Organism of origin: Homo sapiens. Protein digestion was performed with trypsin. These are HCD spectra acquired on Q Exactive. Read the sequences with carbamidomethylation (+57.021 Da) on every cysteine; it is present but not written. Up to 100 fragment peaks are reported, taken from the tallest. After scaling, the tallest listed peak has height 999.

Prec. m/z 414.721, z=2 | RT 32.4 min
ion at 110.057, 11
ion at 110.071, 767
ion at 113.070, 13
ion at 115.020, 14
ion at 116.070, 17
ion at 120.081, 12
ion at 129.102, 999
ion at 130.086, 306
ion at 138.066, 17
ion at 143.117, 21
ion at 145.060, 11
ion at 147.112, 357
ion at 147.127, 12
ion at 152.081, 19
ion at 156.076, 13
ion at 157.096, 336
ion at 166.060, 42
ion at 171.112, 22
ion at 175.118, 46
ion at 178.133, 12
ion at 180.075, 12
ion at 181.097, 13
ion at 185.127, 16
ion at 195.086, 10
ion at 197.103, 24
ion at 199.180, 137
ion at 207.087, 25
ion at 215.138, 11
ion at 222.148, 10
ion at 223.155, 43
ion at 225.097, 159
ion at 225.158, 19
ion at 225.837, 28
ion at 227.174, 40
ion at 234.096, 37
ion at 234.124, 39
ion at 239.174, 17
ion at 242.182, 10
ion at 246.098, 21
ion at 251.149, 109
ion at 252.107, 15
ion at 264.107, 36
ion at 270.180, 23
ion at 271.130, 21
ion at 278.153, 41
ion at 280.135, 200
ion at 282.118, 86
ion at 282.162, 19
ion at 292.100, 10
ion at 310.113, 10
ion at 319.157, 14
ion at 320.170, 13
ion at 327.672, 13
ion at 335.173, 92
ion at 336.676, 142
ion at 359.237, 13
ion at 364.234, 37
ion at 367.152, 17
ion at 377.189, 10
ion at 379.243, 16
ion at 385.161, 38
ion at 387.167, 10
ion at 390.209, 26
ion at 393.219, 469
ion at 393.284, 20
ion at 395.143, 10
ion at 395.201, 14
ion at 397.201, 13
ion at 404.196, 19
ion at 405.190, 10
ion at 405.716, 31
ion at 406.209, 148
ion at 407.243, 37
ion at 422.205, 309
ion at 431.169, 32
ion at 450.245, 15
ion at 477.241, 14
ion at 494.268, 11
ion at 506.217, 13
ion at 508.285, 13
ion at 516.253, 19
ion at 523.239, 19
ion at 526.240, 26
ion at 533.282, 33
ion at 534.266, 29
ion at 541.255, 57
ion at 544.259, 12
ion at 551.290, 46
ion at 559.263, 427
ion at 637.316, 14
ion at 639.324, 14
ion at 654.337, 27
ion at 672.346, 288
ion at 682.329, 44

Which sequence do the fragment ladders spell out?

Precursor (2+) at m/z 414.721: neutral mass 827.427 Da.

y ladder, read from the C-terminal end, beginning with water plus a proton (19.018):
y1 147.112: +128.094 = K
y2 278.153: +131.041 = M
y3 335.173: +57.020 = G
y4 422.205: +87.032 = S
y5 559.263: +137.058 = H
y6 672.346: +113.083 = L/I
Subtracting the last y ion from MH+: 156.09 = tentatively R, or G + V, order unknown

b series | from N-terminus | start H+ (1.007):
b? 157.096: +156.089 = tentatively R, or G + V, order unknown
b? 270.180: +113.084 = L/I
b? 494.268: +224.088 = tentatively H + S, order unknown
b? 551.290: +57.022 = G
b? 682.329: +131.039 = M
Step from the final b ion to the whole peptide (MH+ - H2O): 128.10 = K

Combined: [gap 156.089]LHSGMK. These steps give only the mass of each gap. Leu and Ile weigh the same, so both are written L.

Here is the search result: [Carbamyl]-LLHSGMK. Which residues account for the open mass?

The gap of 156.089 is [Carbamyl]-L, calculated 156.090.
The whole peptide comes to 827.432 Da, against 827.427 measured.

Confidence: 0.85
Matched peaks: y1 147.11, y2 278.15, y3 335.17, y4 422.21, y5 559.26, y5++ 280.14, y6 672.35, y6++ 336.68, b1 157.10, b2 270.18, b4 494.27, b5 551.29, b6 682.33, y1-NH3 130.09, y4-H2O 404.20, y5-H2O 541.26, y5-H2O++ 271.13, y6-H2O 654.34, y6-H2O++ 327.67, b5-H2O 533.28, a1 129.10, a2 242.18, a3 379.24, prec-H2O++ 405.72, prec-NH3++ 406.21, internal SG 145.06, internal HS-CO 197.10, internal HS-H2O 207.09, internal LH-CO 223.16, internal HS 225.10, internal LH 251.15, internal HSG-H2O 264.11, internal HSG 282.12, internal LHSG 395.20, Imm-H 110.07